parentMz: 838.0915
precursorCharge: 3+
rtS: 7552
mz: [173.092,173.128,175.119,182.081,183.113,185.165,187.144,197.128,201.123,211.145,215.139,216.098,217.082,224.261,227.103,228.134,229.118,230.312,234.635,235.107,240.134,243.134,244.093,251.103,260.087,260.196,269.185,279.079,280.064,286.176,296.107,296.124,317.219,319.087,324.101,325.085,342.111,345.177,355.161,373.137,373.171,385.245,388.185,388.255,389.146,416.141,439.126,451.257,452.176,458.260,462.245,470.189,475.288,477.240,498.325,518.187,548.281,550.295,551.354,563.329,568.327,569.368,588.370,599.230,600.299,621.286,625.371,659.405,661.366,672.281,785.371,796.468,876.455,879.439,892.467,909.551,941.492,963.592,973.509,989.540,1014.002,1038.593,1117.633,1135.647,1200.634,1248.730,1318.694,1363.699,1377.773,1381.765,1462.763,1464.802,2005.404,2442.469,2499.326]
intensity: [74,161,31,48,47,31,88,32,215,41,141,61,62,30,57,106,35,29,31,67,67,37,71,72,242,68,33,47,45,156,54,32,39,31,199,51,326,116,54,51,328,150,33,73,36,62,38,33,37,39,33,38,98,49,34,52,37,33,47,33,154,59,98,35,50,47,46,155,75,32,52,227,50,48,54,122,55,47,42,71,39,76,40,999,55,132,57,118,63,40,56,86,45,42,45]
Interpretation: ISGDINEGDFSELPELHALSAGLK
Estimated confidence: very high
Formula: C110H174N28O39; Precursor error: +1.3 ppm; Intensity explained: 62%; Bond coverage: 18 of 23; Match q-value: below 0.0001; Protein: Acyl-coenzyme A oxidase (acox1, A0A8C4HZJ5); Species: Dicentrarchus labrax; Neutral mass: 2511.253 Da; Order not shown by the fragments: I1-S2, G3-D4, G8-F10, L23-K24
Annotation:
173.128  a2
183.113  b2-H2O
201.123  b2
211.145  int LP
215.139  int EL-CO
216.098  int SAG
217.082  int SE
227.103  int PE
228.134  int IN
229.118  int DI
235.107  int FS
240.134  b3-H2O
243.134  int EL
244.093  int NE
260.087  int SGD
260.196  y2
286.176  y6-NH3++
317.219  y3
345.177  a4
355.161  b4-H2O
373.171  b4
388.255  y4
416.141  int NEGD
458.260  y5-NH3
475.288  y5
548.281  int PELHA
568.327  y11++
588.370  y6
600.299  b6
659.405  y7
661.366  int PELHAL
796.468  y8
892.467  y17++
909.551  y9
1014.002  y19++
1038.593  y10
1117.633  y11-H2O
1135.647  y11
1248.730  y12
1377.773  y13
1464.802  y14

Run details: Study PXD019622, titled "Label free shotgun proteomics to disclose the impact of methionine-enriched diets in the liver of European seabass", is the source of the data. Biological source: Dicentrarchus labrax. Conditions of this sample: material: liver; time: 85 days of feeding. The protein sample was treated with trypsin for digestion. MS/MS acquired on Q Exactive.